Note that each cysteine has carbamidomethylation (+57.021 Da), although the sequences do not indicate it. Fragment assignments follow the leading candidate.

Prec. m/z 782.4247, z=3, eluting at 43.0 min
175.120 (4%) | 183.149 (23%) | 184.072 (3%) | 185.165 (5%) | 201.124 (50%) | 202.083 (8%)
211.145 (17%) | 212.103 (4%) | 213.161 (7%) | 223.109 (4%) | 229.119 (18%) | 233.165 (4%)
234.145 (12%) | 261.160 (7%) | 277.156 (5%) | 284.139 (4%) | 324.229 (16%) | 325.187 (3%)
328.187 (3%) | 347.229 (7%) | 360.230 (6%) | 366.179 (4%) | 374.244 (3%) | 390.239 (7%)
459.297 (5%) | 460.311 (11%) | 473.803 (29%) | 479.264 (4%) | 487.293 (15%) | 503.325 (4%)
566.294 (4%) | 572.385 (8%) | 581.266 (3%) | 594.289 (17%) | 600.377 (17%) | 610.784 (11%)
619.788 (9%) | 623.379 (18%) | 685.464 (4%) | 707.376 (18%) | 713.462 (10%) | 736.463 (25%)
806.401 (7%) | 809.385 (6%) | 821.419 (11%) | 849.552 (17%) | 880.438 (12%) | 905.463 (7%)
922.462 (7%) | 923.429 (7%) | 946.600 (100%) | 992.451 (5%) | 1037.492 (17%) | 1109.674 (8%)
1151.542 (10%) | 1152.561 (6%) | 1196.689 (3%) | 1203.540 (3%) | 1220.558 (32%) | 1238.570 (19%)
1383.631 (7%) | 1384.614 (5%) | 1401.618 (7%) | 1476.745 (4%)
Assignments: 175.120 [y1 +R], 806.401 [y7], 1476.745 [y13], 880.438 [y15++ +PW], 213.161 [b2 +VL], 360.230 [b3 +F], 185.165 [a2]
Proposed peptides: {"VLFLLPWENNTLVGTTDEKR": "probable, 90%"}
PTMs: none
Backbone bonds with an ion: 6 of 19
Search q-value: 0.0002
Residues the ladder does not order: V1-L2, P6-W7, E8-V13, G14-K19
Probable second peptide in the scan: DIVEHINTDNSYPLLYLLSK/3 at m/z 783.08, with 229.119 [b2], 234.145 [y2], 328.187 [b3], 347.229 [y3], 594.289 [b5], 623.379 [y5], 707.376 [b6], 736.463 [y6], 821.419 [b7], 849.552 [y7], 922.462 [b8], 946.600 [y8], 1037.492 [b9], 1151.542 [b10], 1238.570 [b11]

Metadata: The proteins had been digested by trypsin. The peptide ions were fragmented by HCD.